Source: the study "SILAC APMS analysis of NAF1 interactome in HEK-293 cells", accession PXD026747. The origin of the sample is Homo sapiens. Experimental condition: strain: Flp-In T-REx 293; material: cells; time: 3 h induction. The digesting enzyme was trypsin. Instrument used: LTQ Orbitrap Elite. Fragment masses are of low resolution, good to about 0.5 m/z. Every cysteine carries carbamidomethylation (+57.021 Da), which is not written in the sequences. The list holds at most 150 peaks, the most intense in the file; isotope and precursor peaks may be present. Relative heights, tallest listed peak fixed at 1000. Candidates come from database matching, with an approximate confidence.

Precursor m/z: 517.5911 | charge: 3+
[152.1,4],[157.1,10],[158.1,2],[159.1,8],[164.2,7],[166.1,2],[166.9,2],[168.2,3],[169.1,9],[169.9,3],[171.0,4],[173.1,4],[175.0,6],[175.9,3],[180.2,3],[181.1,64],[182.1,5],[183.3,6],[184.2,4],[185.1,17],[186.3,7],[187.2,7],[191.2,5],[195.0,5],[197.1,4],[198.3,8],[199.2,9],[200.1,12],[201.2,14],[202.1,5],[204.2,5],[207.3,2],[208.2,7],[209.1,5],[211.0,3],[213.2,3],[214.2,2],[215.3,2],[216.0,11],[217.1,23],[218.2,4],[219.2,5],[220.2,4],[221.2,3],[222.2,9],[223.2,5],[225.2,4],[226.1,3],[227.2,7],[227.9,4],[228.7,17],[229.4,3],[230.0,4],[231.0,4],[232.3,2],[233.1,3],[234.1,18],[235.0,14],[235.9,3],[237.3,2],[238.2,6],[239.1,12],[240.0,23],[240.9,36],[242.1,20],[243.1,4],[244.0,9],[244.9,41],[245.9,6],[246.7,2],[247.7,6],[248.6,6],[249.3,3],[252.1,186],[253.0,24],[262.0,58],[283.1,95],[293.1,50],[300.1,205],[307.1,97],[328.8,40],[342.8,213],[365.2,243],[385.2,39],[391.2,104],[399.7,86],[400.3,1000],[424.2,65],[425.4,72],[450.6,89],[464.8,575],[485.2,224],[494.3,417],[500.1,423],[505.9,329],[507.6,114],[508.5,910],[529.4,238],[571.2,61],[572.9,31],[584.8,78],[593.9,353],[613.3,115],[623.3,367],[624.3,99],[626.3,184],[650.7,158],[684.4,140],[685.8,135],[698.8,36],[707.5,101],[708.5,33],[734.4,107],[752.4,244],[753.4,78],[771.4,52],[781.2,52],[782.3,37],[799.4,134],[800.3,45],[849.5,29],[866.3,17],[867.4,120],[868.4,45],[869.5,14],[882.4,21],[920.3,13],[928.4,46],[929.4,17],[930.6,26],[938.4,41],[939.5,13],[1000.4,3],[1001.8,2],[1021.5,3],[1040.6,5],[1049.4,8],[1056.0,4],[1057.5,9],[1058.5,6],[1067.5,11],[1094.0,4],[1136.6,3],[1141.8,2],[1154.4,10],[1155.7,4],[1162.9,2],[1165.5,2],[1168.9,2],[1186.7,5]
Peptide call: HR(+6)PSEADEEELAR(+6)
Est. probability: 0.99
Mods: a heavy SILAC label on R2 and a heavy SILAC label on R13 | Bonds covered: 10 of 12 | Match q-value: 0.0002 | From protein: AP-3 complex subunit delta-1 (AP3D1, O14617) | Protein's organism: Homo sapiens | Measured neutral mass: 1549.751 Da | Order not fixed by the main ion series: P3-E5
Fragment ions:
* 181.1 = y1
* 252.1 = y2
* 283.1 = b2-NH3
* 300.1 = b2
* 307.1 = b5 2+
* 342.8 = b6 2+
* 365.2 = y3
* 391.2 = b7-H2O 2+
* 400.3 = b7 2+
* 425.4 = y7-H2O 2+
* 464.8 = b8 2+
* 494.3 = y4
* 529.4 = b9 2+
* 584.8 = b10-H2O 2+
* 593.9 = b10 2+
* 613.3 = b5
* 623.3 = y5
* 624.3 = y5 M+1
* 626.3 = y11 2+
* 650.7 = b11 2+
* 684.4 = b6
* 685.8 = b12 2+
* 707.5 = y12 2+
* 734.4 = y6-H2O
* 752.4 = y6
* 753.4 = y6 M+1
* 799.4 = b7
* 800.3 = b7 M+1
* 867.4 = y7
* 868.4 = y7 M+1
* 928.4 = b8
* 929.4 = b8 M+1
* 938.4 = y8
* 939.5 = y8 M+1